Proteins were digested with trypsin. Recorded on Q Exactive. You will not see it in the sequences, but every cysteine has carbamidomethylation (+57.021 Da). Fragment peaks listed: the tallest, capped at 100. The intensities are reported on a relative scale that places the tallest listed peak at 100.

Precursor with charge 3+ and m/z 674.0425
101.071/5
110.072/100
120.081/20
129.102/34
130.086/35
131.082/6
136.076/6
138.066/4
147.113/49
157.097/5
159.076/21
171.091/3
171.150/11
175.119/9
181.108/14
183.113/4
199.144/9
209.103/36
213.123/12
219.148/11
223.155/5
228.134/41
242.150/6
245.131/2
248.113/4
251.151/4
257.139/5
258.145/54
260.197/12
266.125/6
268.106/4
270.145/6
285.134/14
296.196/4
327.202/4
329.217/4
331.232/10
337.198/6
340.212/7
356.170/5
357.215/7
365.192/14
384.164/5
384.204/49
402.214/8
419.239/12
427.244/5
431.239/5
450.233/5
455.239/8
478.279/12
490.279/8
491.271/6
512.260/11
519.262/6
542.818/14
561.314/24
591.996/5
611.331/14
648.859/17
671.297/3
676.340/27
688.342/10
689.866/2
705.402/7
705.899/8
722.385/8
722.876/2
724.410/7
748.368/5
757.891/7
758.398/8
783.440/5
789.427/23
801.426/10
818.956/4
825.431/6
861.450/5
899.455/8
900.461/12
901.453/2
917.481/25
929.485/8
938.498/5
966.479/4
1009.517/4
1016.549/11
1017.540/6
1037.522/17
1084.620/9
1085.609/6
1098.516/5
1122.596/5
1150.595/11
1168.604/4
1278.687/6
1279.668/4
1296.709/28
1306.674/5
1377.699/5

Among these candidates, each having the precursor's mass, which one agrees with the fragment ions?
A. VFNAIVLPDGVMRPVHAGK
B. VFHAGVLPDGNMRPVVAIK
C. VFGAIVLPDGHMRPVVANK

Candidate B, VFHAGVLPDGNMRPVVAIK. For the b and y ions, the match counts are 1 for A, 15 for B and 2 for C.

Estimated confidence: 0.99
Matched peaks: imm. H 110.072 | imm. F 120.081 | y1-H2O 129.102 | y1-NH3 130.086 | y1 147.113 | a2 219.148 | int AGV 228.134 | y2 260.197 | int HAG 266.125 | int PVV 296.196 | y3 331.232 | int FHA 356.170 | int HAGV 365.192 | b3 384.204 | a4 427.244 | b4 455.239 | b5 512.260 | y10++ 542.818 | y17+++ 591.996 | b6 611.331 | y12++ 648.859 | int PDGNMR 671.297 | y13++ 705.402 | y13++ M+1 705.899 | b7 724.410 | y15++ 783.440 | y16++ 818.956 | y10 1084.620 | y12-H2O 1278.687 | y12-NH3 1279.668 | y12 1296.709